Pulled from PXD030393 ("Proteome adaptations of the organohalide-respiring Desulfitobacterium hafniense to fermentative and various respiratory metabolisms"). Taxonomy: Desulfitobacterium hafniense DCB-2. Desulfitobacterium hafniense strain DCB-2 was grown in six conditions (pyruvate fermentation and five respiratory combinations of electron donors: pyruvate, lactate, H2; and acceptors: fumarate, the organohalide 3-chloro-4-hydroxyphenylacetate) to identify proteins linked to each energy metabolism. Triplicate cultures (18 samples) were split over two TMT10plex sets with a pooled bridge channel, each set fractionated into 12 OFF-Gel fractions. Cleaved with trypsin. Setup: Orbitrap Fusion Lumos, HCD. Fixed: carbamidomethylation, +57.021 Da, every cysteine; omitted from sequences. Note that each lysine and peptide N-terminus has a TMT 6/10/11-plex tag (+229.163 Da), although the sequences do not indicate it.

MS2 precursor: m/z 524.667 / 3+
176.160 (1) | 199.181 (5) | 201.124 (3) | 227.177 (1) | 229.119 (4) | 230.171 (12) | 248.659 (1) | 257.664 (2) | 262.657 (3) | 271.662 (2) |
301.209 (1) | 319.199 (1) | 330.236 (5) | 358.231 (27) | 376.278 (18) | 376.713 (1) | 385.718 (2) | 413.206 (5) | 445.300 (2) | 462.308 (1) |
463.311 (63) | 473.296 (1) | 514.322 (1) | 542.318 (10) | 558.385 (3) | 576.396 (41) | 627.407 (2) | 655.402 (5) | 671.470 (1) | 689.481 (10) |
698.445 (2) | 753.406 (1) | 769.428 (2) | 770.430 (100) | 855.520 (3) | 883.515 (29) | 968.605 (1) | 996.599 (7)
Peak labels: y1 at 376.278; y2 at 463.311; y3 at 576.396; y4 at 689.481; b1 at 358.231; b3 at 542.318; b4 at 655.402; b5 at 770.430; b6 at 883.515; b7 at 996.599; y2-H2O at 445.300; y3-H2O at 558.385; y4-H2O at 671.470; b5-NH3 at 753.406; a1 at 330.236; a3 at 514.322; a4 at 627.407; a6 at 855.520; a7 at 968.605; internal IL-CO at 199.181; internal SL at 201.124; internal IL at 227.177; internal LD at 229.119; internal PSLD at 413.206; tag ion at 230.171
Call: QPSLDILLSK
Match confidence: near certain
Molecular formula: C66[13C]8H128N14[15N]2O20
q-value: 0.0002
Taxon: Desulfitobacterium hafniense
Measured neutral mass: 1570.979 Da
Residues the ladder does not order: P2-S3